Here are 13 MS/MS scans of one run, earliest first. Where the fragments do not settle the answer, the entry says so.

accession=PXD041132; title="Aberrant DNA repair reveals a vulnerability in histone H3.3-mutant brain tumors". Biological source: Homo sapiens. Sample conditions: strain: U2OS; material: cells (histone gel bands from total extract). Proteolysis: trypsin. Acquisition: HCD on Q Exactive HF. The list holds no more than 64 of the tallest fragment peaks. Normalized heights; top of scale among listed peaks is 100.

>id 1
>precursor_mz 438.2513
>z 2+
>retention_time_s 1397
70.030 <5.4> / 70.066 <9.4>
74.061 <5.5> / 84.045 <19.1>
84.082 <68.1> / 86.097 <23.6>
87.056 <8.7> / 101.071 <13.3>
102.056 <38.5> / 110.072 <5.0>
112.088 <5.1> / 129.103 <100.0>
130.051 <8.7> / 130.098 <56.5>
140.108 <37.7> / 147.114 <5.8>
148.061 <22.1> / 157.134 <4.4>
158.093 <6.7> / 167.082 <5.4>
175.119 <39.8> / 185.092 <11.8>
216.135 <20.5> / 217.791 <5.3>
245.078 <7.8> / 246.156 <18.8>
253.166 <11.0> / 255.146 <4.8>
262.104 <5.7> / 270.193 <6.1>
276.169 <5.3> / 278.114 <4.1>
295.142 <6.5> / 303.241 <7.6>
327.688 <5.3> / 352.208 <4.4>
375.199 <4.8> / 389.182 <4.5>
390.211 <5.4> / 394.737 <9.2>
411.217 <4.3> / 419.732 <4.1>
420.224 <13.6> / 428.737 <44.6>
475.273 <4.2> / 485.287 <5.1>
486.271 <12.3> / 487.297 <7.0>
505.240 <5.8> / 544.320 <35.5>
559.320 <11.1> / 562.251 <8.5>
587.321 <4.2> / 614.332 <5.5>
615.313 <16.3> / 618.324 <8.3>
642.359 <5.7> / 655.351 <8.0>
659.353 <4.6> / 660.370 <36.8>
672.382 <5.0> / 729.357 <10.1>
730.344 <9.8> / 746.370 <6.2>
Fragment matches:
- y(1), 175.119
- y(2), 246.156
- y(3), 375.199
- y(4), 559.320
- y(5), 660.370
- y(6)^2+, 394.737
- b(2), 216.135
- y(1)-NH3, 158.093
- y(5)-H2O, 642.359
- imm. T, 74.061
- imm. E-H2O, 84.045
- imm. K-NH3, 84.082
- imm. E, 102.056
- imm. R-NH3, 112.088
Match: SKTK(+56.03)EAR, probability 0.90

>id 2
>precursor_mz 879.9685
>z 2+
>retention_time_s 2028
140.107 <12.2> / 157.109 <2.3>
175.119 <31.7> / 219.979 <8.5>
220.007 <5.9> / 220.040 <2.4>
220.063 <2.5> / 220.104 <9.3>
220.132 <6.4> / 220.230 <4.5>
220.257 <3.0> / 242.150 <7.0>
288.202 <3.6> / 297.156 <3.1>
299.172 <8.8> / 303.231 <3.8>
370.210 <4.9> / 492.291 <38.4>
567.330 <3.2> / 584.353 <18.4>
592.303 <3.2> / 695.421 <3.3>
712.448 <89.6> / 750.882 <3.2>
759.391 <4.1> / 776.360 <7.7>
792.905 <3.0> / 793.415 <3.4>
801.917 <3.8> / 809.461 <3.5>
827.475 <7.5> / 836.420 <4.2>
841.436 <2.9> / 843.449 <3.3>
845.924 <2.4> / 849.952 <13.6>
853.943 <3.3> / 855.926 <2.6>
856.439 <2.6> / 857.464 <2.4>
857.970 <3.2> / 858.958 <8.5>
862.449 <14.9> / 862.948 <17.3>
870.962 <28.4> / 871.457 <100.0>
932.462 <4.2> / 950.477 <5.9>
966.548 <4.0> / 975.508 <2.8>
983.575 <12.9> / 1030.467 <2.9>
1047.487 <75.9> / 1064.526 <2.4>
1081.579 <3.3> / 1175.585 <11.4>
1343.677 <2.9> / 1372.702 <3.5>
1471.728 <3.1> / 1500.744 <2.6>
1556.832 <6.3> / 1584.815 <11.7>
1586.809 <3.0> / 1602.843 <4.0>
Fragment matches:
- y(1), 175.119
- y(2), 288.202
- y(5), 584.353
- y(6), 712.448
- y(7), 827.475
- y(8), 983.575
- y(8)^2+, 492.291
- y(13)^2+, 759.391
- b(2), 242.150
- b(3), 299.172
- b(4), 370.210
- b(7), 776.360
- b(8), 932.462
- b(9), 1047.487
- b(10), 1175.585
- b(12), 1343.677
- b(13), 1471.728
- b(14), 1584.815
- b(14)^2+, 792.905
- y(1)-H2O, 157.109
- y(5)-NH3, 567.330
- y(6)-NH3, 695.421
- y(7)-H2O, 809.461
- y(8)-NH3, 966.548
- y(9)-NH3, 1081.579
- y(11)-NH3, 1372.702
- y(13)-NH3, 1500.744
- y(13)-NH3^2+, 750.882
- b(9)-NH3, 1030.467
- parent-H2O^2+, 870.962
- parent-NH3^2+, 871.457
- internal-PAQ, 297.156
Match: GK(+56.03)GAYQDRDKPAQIR, probability 0.90

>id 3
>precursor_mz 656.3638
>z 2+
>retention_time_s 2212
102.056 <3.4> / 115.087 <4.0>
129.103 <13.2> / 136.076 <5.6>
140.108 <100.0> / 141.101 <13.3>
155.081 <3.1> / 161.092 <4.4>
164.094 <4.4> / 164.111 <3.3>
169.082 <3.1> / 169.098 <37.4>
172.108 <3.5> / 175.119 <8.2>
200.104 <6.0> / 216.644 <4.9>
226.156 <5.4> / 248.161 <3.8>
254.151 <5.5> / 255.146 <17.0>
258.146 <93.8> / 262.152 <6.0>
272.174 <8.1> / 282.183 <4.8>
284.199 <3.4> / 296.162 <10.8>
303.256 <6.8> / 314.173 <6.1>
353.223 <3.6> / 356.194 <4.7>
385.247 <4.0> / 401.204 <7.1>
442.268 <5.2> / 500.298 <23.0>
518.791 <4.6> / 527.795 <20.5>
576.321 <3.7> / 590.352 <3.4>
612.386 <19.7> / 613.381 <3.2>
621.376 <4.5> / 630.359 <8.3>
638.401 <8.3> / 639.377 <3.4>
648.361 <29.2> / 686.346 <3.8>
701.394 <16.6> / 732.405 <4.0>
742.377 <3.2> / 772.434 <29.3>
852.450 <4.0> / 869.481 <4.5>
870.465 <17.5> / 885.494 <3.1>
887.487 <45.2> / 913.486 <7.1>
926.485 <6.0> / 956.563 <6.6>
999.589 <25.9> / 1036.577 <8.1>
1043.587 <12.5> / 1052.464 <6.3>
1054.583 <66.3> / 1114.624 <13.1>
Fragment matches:
- y(2), 161.092
- y(3), 258.146
- y(4), 442.268
- b(2), 226.156
- b(7), 870.465
- b(8), 1054.583
- b(8)^2+, 527.795
- b(9)^2+, 576.321
- b(7)-H2O, 852.450
- b(8)-H2O, 1036.577
- b(8)-H2O^2+, 518.791
- imm. E, 102.056
Match: KPTTEEK(+56.03)K(+56.03)PAA, probability 0.90

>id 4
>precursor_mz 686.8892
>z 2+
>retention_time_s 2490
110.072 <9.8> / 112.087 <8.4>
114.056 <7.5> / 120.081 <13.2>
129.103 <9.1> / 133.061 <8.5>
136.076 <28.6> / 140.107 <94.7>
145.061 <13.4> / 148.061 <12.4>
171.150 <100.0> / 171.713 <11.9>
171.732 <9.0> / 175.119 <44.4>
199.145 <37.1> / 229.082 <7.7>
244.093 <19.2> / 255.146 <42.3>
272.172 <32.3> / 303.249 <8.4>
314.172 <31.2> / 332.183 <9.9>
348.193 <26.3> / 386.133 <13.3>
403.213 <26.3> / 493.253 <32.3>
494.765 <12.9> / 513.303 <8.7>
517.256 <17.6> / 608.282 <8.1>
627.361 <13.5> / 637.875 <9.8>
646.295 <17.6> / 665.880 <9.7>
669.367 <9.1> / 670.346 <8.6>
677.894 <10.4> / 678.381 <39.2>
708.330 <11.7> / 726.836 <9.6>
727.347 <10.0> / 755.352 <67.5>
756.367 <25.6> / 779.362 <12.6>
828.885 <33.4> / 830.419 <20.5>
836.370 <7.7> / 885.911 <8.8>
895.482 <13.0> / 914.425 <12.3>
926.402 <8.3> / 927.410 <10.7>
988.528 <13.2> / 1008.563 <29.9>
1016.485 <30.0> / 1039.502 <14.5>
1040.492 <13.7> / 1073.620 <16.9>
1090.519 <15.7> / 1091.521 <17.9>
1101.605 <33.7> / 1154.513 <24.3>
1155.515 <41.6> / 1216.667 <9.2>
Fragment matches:
- y(1), 175.119
- y(2), 272.172
- y(5), 627.361
- y(8)^2+, 513.303
- b(2), 348.193
- b(7), 988.528
- b(7)^2+, 494.765
- b(8), 1101.605
- y(2)-NH3, 255.146
- y(7)-NH3, 895.482
- y(8)-NH3, 1008.563
- a(8), 1073.620
- parent-H2O^2+, 677.894
- parent-NH3^2+, 678.381
- imm. R-NH3, 112.087
- imm. Y, 136.076
Match: YK(+56.03)LRENQLPR, probability 0.85

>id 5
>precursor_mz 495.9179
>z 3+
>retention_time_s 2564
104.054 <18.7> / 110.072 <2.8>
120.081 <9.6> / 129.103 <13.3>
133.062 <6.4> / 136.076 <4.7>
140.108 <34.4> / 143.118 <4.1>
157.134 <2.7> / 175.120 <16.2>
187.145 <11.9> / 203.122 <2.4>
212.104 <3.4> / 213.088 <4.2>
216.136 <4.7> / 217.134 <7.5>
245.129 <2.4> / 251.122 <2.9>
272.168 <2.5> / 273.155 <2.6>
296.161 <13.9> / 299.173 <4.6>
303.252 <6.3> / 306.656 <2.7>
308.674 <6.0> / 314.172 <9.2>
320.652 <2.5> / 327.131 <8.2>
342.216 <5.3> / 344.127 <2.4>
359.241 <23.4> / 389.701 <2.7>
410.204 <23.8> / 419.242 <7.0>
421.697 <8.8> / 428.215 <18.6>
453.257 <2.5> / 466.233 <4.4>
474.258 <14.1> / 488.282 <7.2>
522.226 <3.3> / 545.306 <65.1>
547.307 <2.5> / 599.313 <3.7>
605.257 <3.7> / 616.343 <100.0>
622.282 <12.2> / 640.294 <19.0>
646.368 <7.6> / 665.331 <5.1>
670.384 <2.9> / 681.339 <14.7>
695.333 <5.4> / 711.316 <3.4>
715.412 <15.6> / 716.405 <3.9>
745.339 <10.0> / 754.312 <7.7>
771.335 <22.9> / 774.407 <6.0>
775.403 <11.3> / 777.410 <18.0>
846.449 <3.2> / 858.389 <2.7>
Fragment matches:
- y(1), 175.120
- y(2), 359.241
- y(3), 488.282
- y(4), 545.306
- y(4)^2+, 273.155
- y(5), 616.343
- y(5)^2+, 308.674
- y(6), 715.412
- y(7), 846.449
- b(2), 314.172
- b(3), 428.215
- b(5), 640.294
- b(5)^2+, 320.652
- b(6), 771.335
- y(2)-NH3, 342.216
- y(5)-NH3, 599.313
- b(2)-H2O, 296.161
- b(3)-H2O, 410.204
- b(5)-H2O, 622.282
- b(6)-NH3, 754.312
- internal-NP, 212.104
- internal-PD, 213.088
- internal-K(+56.03)N, 299.173
- internal-NPD, 327.131
- internal-PDM, 344.127
- imm. M, 104.054
Match: EK(+56.03)NPDMVAGEK(+56.03)R, probability 0.85

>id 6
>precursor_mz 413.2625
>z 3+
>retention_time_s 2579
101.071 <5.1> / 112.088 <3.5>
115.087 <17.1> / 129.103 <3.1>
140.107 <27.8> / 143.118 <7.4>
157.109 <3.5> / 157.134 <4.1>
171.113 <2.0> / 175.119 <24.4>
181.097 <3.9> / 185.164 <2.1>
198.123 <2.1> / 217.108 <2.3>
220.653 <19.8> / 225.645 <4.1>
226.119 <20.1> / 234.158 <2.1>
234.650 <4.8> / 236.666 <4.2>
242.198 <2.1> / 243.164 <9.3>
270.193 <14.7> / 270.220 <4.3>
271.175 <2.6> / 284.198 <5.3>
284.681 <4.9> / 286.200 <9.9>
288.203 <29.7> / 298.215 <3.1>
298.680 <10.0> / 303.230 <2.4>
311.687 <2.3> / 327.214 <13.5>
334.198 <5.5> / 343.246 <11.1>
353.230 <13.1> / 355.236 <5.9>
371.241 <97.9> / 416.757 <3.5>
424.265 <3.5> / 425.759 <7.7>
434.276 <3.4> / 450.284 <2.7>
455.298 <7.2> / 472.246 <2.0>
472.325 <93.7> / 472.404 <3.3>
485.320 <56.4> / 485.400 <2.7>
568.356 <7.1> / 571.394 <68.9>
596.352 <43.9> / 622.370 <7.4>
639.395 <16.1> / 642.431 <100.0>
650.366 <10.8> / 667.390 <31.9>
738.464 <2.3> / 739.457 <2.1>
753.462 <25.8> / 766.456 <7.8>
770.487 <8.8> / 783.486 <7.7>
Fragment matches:
- y(1), 175.119
- y(2), 288.203
- y(3), 472.325
- y(3)^2+, 236.666
- y(4), 571.394
- y(4)^2+, 286.200
- y(5), 642.431
- y(6), 770.487
- y(7)^2+, 434.276
- b(2), 270.193
- b(3), 371.241
- b(4)^2+, 234.650
- b(5), 596.352
- b(5)^2+, 298.680
- b(6), 667.390
- b(6)^2+, 334.198
- b(7), 766.456
- y(1)-H2O, 157.109
- y(2)-NH3, 271.175
- y(3)-NH3, 455.298
- y(6)-NH3, 753.462
- y(7)-NH3^2+, 425.759
- b(3)-H2O, 353.230
- b(4)-H2O, 450.284
- b(4)-H2O^2+, 225.645
- b(6)-NH3, 650.366
- a(2), 242.198
- a(3), 343.246
- a(5), 568.356
- a(6), 639.395
- a(7), 738.464
- internal-AV-CO, 143.118
- internal-AV, 171.113
- internal-PQ-CO, 198.123
- internal-PQ, 226.119
- internal-K(+56.03)I-CO, 270.220
- internal-VK(+56.03), 284.198
- internal-K(+56.03)I, 298.215
- internal-AVK(+56.03), 355.236
- imm. Q, 101.071
- imm. R-NH3, 112.088
Match: RLTPQAVK(+56.03)IR, probability 0.90

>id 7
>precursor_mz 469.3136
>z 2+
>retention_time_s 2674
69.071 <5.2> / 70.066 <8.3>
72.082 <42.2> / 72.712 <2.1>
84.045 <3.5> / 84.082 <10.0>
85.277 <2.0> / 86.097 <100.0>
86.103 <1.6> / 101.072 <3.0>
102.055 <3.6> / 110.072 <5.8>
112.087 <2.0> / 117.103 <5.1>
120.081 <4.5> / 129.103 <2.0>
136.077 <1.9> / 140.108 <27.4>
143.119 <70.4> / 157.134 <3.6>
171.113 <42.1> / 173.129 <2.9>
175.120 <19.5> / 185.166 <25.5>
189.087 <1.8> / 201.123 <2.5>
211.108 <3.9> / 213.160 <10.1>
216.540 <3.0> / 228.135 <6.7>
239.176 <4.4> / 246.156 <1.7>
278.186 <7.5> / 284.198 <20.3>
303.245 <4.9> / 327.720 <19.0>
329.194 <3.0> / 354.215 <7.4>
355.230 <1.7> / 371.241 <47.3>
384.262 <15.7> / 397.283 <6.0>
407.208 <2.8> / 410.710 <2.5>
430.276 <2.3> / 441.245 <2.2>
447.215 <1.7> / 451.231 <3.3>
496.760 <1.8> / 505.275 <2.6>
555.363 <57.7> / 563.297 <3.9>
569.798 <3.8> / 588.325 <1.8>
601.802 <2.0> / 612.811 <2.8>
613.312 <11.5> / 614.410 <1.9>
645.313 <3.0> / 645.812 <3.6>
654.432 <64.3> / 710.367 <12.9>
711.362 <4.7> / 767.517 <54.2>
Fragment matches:
- y(1), 175.120
- y(3), 371.241
- y(4), 555.363
- y(4)^2+, 278.186
- y(5), 654.432
- y(5)^2+, 327.720
- y(6), 767.517
- y(6)^2+, 384.262
- b(2), 171.113
- b(3), 284.198
- y(3)-NH3, 354.215
- a(2), 143.119
- internal-VI-CO, 185.166
- internal-VI, 213.160
- internal-IVK(+56.03), 397.283
- imm. P, 70.066
- imm. V, 72.082
- imm. L/I, 86.097
- imm. R-NH3, 112.087
Match: AVIVK(+56.03)PVR, probability 0.90

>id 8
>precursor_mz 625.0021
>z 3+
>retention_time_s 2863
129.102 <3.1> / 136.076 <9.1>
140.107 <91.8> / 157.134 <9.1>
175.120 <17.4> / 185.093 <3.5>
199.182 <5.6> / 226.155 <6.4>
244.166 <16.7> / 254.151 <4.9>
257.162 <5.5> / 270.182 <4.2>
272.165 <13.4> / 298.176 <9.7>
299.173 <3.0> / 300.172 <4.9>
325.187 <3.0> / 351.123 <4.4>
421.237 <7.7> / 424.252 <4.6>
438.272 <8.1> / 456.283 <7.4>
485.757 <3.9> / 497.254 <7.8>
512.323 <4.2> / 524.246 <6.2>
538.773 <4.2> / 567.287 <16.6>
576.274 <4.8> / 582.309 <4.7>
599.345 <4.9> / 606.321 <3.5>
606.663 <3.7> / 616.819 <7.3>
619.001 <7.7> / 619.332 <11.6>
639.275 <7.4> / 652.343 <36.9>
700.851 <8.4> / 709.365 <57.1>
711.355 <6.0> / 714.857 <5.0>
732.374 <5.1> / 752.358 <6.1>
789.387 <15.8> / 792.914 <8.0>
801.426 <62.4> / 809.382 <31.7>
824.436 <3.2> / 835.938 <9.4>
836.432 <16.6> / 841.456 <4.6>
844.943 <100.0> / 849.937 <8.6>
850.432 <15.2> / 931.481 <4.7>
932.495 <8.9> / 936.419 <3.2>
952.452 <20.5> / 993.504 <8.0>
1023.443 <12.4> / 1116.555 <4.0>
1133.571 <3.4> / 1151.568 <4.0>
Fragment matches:
- y(1), 175.120
- y(5), 599.345
- y(5)^2+, 300.172
- y(7), 841.456
- y(7)^2+, 421.237
- y(8)^2+, 485.757
- y(9), 1133.571
- y(9)^2+, 567.287
- y(11)^2+, 652.343
- y(12)^2+, 709.365
- y(14)^2+, 844.943
- b(2), 272.165
- b(3), 456.283
- b(13)^2+, 801.426
- b(14)^2+, 849.937
- y(5)-NH3, 582.309
- y(6)-NH3, 711.355
- y(7)-NH3, 824.436
- y(9)-NH3, 1116.555
- y(12)-NH3^2+, 700.851
- y(14)-H2O^2+, 835.938
- y(14)-NH3^2+, 836.432
- b(2)-H2O, 254.151
- b(3)-H2O, 438.272
- b(12)-NH3^2+, 714.857
- b(13)-NH3^2+, 792.914
- a(1), 157.134
- a(2), 244.166
- parent-H2O^3+, 619.001
- parent-NH3^3+, 619.332
- internal-K(+56.03)N, 299.173
- imm. Y, 136.076
- b(14)^2+ 13C, 850.432
Match: K(+56.03)SK(+56.03)NGLYEIENGRPR, probability 0.85

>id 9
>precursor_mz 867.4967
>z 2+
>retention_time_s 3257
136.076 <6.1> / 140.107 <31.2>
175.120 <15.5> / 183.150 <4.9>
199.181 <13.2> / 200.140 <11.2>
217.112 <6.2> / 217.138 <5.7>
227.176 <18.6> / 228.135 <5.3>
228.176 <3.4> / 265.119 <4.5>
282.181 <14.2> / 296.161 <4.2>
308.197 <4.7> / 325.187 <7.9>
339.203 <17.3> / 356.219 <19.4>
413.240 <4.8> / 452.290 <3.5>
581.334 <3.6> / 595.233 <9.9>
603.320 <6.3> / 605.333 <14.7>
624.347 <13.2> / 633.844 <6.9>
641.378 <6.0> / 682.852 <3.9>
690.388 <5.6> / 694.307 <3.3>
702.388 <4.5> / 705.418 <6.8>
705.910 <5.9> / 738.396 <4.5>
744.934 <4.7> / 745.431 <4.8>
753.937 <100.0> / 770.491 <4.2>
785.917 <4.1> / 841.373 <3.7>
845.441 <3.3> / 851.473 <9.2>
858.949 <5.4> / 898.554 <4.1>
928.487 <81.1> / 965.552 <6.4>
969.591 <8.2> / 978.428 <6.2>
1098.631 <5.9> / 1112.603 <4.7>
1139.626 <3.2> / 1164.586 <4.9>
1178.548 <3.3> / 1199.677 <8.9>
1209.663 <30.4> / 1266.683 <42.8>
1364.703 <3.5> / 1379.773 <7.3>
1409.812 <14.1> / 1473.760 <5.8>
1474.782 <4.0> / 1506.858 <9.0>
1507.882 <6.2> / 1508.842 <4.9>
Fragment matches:
- y(1), 175.120
- y(5), 770.491
- y(6), 898.554
- y(7), 969.591
- y(8), 1098.631
- y(9), 1199.677
- y(11), 1409.812
- y(11)^2+, 705.418
- y(12), 1506.858
- y(12)^2+, 753.937
- b(2), 228.135
- b(3), 325.187
- y(12)-H2O^2+, 744.934
- y(12)-NH3^2+, 745.431
- a(2), 200.140
- internal-LPP, 308.197
Match: NLPPLTEAQK(+56.03)NK(+56.03)LR, probability 0.75

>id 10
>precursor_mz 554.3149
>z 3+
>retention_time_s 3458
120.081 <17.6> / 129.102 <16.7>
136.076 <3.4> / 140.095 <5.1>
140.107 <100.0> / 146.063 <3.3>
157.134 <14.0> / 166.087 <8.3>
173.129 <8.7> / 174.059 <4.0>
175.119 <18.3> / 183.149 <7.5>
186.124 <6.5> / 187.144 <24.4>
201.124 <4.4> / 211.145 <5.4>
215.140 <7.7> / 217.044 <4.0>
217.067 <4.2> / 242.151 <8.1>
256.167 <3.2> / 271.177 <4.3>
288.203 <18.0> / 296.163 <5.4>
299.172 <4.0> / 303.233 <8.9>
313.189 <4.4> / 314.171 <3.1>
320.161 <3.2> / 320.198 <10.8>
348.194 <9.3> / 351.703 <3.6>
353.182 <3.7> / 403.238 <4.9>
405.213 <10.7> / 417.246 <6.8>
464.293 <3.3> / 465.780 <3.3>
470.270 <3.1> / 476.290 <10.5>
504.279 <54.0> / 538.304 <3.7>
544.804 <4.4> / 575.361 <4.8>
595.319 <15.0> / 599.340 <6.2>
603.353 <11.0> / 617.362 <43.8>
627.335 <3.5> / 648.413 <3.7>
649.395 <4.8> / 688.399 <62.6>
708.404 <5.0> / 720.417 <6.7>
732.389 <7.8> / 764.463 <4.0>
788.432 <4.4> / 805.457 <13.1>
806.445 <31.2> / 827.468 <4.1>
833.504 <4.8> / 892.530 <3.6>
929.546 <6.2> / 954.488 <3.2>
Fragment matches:
- y(1), 175.119
- y(2), 288.203
- y(3), 417.246
- y(5), 617.362
- y(6), 688.399
- y(8), 929.546
- b(2), 348.194
- b(3), 405.213
- b(4), 504.279
- b(5), 603.353
- b(6), 732.389
- y(2)-NH3, 271.177
- b(2)-NH3^2+, 166.087
- a(1), 157.134
- a(2), 320.198
- a(4), 476.290
- internal-LS-CO, 173.129
- internal-LS, 201.124
- internal-GK(+56.03), 242.151
- internal-K(+56.03)A, 256.167
- internal-GK(+56.03)A, 313.189
- internal-YGV, 320.161
- imm. Y, 136.076
Match: K(+56.03)YGVVEGK(+56.03)ALSELR, probability 0.75 or (+56.03)-KYGVVEGK(+56.03)ALSELR, probability 0.05
Too few site-determining ions to place the modification firmly.

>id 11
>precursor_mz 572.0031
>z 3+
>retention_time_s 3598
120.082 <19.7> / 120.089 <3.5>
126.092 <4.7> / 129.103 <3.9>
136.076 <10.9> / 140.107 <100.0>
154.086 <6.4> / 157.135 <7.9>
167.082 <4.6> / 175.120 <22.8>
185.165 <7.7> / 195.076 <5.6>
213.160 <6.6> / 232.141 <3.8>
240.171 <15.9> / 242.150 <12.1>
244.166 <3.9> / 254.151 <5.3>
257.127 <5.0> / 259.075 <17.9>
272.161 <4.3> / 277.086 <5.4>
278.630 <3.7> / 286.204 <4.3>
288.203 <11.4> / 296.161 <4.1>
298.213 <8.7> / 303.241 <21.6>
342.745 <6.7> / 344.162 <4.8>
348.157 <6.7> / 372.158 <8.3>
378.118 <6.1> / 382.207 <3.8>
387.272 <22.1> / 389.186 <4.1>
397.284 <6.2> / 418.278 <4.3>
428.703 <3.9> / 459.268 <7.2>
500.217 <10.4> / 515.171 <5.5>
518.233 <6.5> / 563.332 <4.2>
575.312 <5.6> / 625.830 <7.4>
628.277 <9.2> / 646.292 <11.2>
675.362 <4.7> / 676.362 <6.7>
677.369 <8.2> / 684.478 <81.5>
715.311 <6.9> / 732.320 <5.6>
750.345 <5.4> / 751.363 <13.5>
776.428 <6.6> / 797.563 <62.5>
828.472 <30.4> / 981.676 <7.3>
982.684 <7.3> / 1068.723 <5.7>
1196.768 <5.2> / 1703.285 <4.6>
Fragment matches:
- y(1), 175.120
- y(2), 288.203
- y(3), 387.272
- y(4)^2+, 286.204
- y(5), 684.478
- y(5)^2+, 342.745
- y(6), 797.563
- y(7), 981.676
- y(8), 1068.723
- y(9), 1196.768
- b(2), 277.086
- b(4), 518.233
- b(5), 646.292
- b(2)-H2O, 259.075
- b(3)-H2O, 372.158
- b(4)-H2O, 500.217
- b(5)-H2O, 628.277
- b(6)-H2O, 715.311
- internal-VI-CO, 185.165
- internal-VI, 213.160
- internal-LQ, 242.150
- internal-SK(+56.03)-CO, 244.166
- internal-SK(+56.03)-H2O, 254.151
- internal-QQ, 257.127
- internal-SK(+56.03), 272.161
- internal-K(+56.03)I, 298.213
- internal-M(+15.99)LQ, 389.186
- internal-LK(+56.03)V, 397.284
- y(7) 13C, 982.684
Match: EM(+15.99)LQQSK(+56.03)ILK(+56.03)VIR, probability 0.90

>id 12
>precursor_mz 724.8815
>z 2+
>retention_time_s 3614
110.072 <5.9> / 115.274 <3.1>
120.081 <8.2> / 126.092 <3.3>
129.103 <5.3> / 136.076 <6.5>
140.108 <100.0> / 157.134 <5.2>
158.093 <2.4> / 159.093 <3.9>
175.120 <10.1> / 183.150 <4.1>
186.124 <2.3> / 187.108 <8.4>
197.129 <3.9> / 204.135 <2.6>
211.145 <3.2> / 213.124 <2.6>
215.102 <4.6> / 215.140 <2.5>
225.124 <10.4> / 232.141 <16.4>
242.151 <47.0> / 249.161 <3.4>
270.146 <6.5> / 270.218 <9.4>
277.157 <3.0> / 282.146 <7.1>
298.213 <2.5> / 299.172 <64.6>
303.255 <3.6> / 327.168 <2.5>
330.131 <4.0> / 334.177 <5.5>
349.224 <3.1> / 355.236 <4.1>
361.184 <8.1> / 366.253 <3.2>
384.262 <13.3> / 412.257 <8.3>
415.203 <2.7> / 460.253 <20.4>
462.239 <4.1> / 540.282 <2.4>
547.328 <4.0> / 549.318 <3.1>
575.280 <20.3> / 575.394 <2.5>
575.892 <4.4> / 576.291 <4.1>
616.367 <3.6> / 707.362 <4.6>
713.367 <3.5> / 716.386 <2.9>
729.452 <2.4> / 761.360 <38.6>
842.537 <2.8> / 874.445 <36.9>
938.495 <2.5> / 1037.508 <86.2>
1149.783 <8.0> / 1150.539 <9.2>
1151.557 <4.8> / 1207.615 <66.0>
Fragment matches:
- y(1), 175.120
- y(2), 232.141
- y(3), 361.184
- y(4), 460.253
- y(5), 575.280
- y(6), 761.360
- y(7), 874.445
- y(8), 1037.508
- y(10), 1207.615
- b(2), 242.151
- b(3), 299.172
- b(4), 412.257
- y(1)-NH3, 158.093
- b(2)-NH3, 225.124
- b(3)-NH3, 282.146
- a(4), 384.262
- internal-DV-CO, 187.108
- internal-DV, 215.102
- internal-IY-CO, 249.161
- internal-IY, 277.157
- internal-GIY, 334.177
- internal-K(+56.03)GI, 355.236
- imm. Y, 136.076
- imm. W, 159.093
Match: GK(+56.03)GIYLWDVEGR, probability 0.90

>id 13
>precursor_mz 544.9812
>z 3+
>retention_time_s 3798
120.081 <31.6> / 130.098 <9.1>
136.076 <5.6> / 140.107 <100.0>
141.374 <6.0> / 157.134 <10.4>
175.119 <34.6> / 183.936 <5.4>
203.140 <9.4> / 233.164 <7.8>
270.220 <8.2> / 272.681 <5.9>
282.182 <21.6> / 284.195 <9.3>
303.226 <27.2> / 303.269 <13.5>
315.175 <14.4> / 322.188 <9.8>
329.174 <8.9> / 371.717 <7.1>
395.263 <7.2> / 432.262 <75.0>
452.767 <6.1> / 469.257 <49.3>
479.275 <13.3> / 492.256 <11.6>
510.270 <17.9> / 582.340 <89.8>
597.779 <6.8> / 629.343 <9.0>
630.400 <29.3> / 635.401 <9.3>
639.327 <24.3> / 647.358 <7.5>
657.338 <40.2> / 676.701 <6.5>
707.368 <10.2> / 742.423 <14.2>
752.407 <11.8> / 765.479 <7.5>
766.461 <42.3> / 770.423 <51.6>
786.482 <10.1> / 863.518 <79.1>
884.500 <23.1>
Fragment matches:
- y(1), 175.119
- y(2), 322.188
- y(3), 469.257
- y(4), 582.340
- y(5), 766.461
- y(6), 863.518
- y(6)^2+, 432.262
- b(4), 510.270
- b(5), 657.338
- b(5)^2+, 329.174
- b(6), 770.423
- b(4)-H2O, 492.256
- b(5)-H2O, 639.327
- b(6)-H2O, 752.407
- a(1), 157.134
- a(5), 629.343
- a(6), 742.423
- internal-PK(+56.03), 282.182
- imm. F, 120.081
Match: K(+56.03)SHTFLPK(+56.03)IFFR, probability 0.70 or (+56.03)-KSHTFLPK(+56.03)IFFR, probability 0.15
Too few site-determining ions to place the modification firmly.